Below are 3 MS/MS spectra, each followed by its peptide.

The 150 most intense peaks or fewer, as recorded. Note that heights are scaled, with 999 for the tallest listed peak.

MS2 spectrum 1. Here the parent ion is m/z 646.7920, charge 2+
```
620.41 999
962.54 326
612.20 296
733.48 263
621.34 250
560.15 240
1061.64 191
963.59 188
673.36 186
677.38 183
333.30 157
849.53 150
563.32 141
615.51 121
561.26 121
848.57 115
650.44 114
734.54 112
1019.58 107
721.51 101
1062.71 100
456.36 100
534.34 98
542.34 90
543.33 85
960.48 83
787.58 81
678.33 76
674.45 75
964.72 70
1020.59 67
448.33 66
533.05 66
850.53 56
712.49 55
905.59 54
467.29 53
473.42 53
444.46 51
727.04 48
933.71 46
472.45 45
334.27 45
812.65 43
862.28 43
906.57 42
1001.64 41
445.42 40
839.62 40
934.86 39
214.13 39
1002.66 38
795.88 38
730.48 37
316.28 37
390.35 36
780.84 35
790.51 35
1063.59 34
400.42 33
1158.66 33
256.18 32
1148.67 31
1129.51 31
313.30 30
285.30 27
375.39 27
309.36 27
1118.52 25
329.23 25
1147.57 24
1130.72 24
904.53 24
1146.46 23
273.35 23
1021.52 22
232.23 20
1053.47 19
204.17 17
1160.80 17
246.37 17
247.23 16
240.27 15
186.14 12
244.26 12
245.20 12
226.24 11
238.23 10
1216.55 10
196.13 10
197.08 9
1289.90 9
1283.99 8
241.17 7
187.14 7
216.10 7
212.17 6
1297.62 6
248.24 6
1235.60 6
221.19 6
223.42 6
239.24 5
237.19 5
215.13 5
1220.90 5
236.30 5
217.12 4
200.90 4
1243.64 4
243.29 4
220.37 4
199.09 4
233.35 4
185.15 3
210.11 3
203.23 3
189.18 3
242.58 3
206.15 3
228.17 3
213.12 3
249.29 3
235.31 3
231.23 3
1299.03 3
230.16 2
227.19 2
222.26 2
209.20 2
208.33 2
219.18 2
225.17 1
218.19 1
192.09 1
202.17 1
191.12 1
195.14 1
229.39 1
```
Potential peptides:
- [Carbamidomethyl]-SSVNDIGDDWK [85%]
Modified residues: carbamidomethylation on the N-terminus
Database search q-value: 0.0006
Residues whose order the peaks leave open: none
Peak annotations: 333.30 y2 +WK; 448.33 y3 +D; 563.32 y4 +D; 620.41 y5 +G; 733.48 y6 +I; 848.57 y7 +D; 962.54 y8 +N; 1061.64 y9 +V; 1148.67 y10 +S; 232.23 b2 +[Carbamidomethyl]-SS; 673.36 b6; 730.48 b7 +G; 960.48 b9 +DD; 1146.46 b10 +W; 316.28 y2-NH3; 214.13 b2-H2O; 313.30 b3-H2O; 542.34 b5-H2O; 712.49 b7-H2O; 1129.51 b10-NH3; 621.34 y5 13C; 674.45 b6 13C; 734.54 y6 13C; 963.59 y8 13C; 1062.71 y9 13C

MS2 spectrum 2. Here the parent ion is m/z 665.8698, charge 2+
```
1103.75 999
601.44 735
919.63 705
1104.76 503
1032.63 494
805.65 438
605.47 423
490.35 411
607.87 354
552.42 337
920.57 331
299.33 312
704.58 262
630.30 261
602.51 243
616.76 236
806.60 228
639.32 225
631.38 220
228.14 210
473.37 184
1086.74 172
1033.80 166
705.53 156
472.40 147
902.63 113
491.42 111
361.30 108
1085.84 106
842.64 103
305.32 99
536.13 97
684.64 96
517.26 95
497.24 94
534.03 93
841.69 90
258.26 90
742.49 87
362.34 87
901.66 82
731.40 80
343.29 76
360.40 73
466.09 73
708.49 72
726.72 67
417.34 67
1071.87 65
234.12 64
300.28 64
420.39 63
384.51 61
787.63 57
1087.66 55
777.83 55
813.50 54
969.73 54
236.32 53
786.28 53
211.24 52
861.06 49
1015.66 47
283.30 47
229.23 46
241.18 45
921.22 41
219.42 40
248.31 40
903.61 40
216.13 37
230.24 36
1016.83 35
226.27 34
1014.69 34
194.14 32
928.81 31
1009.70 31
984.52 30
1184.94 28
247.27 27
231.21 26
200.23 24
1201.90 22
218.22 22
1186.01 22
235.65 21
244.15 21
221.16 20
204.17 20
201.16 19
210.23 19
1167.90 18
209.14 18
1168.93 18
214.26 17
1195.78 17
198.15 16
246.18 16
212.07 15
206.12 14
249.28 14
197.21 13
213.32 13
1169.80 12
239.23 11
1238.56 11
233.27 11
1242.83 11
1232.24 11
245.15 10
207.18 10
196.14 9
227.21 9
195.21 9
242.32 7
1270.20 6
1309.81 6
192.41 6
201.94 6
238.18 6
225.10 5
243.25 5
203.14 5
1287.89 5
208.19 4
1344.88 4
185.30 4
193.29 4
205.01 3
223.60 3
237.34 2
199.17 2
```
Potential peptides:
- VQALNTVN[Deamidated]QSKK [95%]
Modified residues: deamidation on N8
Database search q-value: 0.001
Residues whose order the peaks leave open: S10-K12
Peak annotations: 362.34 y3 +SKK; 490.35 y4 +Q; 605.47 y5 +N[Deamidated]; 704.58 y6 +V; 805.65 y7 +T; 919.63 y8 +N; 1032.63 y9 +L; 517.26 y9^2; 1103.75 y10 +A; 552.42 y10^2; 616.76 y11^2 +Q; 228.14 b2 +VQ; 299.33 b3 +A; 841.69 b8; 969.73 b9 +Q; 258.26 y2-NH3; 472.40 y4-H2O; 473.37 y4-NH3; 787.63 y7-H2O; 901.66 y8-H2O; 902.63 y8-NH3; 1014.69 y9-H2O; 1015.66 y9-NH3; 1086.74 y10-NH3; 211.24 b2-NH3; 708.49 b7-H2O; 200.23 a2; 384.51 a4; 491.42 y4 13C; 705.53 y6 13C; 806.60 y7 13C; 903.61 y8-NH3 13C; 920.57 y8 13C; 1016.83 y9-NH3 13C; 1033.80 y9 13C; 1087.66 y10-NH3 13C; 1104.76 y10 13C

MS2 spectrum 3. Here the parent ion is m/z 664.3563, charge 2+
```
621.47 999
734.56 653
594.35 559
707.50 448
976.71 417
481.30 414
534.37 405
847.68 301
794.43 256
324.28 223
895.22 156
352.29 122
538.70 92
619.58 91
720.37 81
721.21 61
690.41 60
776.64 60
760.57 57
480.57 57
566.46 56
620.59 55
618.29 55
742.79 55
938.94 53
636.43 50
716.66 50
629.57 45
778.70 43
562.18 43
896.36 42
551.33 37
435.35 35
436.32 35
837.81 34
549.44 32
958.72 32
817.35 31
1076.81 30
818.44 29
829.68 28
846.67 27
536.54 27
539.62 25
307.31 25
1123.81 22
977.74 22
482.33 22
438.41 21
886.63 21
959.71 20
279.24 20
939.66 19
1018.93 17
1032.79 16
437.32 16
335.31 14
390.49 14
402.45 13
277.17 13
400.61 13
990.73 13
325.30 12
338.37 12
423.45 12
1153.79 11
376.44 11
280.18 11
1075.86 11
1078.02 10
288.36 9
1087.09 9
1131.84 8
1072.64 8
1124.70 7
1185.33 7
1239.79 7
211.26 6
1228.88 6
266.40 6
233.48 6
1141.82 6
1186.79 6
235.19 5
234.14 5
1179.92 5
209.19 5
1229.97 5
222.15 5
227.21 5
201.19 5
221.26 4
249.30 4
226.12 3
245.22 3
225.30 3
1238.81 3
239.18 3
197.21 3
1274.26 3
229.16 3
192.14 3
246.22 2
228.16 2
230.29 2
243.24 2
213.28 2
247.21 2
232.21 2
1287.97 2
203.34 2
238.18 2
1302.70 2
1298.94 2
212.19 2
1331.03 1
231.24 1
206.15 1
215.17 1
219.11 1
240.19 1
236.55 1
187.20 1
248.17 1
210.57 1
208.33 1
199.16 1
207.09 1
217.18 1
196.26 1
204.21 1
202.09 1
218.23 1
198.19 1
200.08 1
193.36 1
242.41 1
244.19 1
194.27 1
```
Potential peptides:
- [Carbamidomethyl]-FFEILSPVYR [90%]
Modified residues: carbamidomethylation on the N-terminus
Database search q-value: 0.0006
Residues whose order the peaks leave open: P7-R10
Peak annotations: 534.37 y4; 621.47 y5 +S; 734.56 y6 +L; 847.68 y7 +I; 976.71 y8 +E; 1123.81 y9 +F; 352.29 b2 +[Carbamidomethyl]-FF; 481.30 b3 +E; 594.35 b4 +I; 707.50 b5 +L; 794.43 b6 +S; 716.66 y6-H2O; 829.68 y7-H2O; 958.72 y8-H2O; 690.41 b5-NH3; 776.64 b6-H2O; 324.28 a2; 566.46 a4; 482.33 b3 13C; 977.74 y8 13C; 1124.70 y9 13C

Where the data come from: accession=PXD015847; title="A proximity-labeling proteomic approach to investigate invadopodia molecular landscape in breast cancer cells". Sample origin: Homo sapiens. Protease for the digest: trypsin. Acquisition was done on LTQ Orbitrap Velos. Fragment m/z values are accurate only to about 0.5.